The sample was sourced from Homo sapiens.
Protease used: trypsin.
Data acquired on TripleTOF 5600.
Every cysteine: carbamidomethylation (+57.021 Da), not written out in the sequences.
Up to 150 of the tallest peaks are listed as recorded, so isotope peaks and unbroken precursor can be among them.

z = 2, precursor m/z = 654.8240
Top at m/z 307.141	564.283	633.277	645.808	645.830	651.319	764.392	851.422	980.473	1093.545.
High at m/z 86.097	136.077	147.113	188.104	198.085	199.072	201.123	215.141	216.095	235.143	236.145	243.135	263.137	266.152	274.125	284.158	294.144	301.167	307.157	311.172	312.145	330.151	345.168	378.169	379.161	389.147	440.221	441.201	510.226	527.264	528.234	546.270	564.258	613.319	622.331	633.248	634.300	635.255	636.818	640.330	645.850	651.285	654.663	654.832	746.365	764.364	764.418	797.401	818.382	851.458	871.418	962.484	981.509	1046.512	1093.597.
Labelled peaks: 147.113 = y1 +K | 307.141 = y2 +C | 564.283 = y5 +SGL | 651.319 = y6 +S | 764.392 = y7 +L | 851.422 = y8 +S | 980.473 = y9 +E | 1093.545 = y10 +L | 216.095 = b2 +QS | 546.270 = y5-H2O | 198.085 = b2-H2O | 199.072 = b2-NH3 | 311.172 = b3-H2O | 440.221 = b4-H2O | 441.201 = b4-NH3 | 528.234 = b5-NH3 | 640.330 = b6-H2O | 871.418 = b9-H2O | 188.104 = a2 | 645.830 = p-H2O++ | 201.123 = int SL | 86.097 = L/I immonium
Top candidate: QSLESLSSGLCK, near certain, 99%
Formula: C53H93N15O21S
Explained intensity: 46%
Cleavages seen: 8 of 11
Precursor neutral mass: 1307.633 Da
Stretches of unproven order: Q1-S2, S8-L10